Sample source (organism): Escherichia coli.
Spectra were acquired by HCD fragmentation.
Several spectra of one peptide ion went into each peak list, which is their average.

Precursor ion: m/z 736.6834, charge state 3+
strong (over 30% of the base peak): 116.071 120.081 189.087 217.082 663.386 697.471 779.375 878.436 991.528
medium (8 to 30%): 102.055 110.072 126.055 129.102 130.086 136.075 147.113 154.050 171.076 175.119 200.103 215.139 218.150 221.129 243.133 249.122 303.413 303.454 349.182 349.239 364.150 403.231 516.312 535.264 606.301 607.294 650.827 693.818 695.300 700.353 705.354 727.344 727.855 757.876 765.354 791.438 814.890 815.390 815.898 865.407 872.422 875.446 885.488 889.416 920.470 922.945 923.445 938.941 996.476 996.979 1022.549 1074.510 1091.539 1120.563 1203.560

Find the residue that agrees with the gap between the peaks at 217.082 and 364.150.
The separation is 147.068, consistent with phenylalanine (F) at residue mass 147.068.

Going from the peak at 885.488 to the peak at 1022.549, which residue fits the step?
The gap equals 137.061 and corresponds to histidine (H), which has a residue mass of 137.059.

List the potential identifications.
SEFTNDSELYHGNRVPFVP
Confidence: 99%

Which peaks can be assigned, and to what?
- Imm-E, 102.055
- Imm-H, 110.072
- y1, 116.071
- Imm-F, 120.081
- Imm-Y, 136.075
- a2, 189.087
- y2, 215.139
- b2, 217.082
- b3, 364.150
- y12-H2O²⁺, 705.354
- y13²⁺, 757.876
- y14²⁺, 815.390
- y14²⁺ 13C, 815.898
- y15²⁺, 872.422
- y8, 885.488
- y16²⁺, 922.945
- y16²⁺ 13C, 923.445
- y17²⁺, 996.476
- y17²⁺ 13C, 996.979
- y9, 1022.549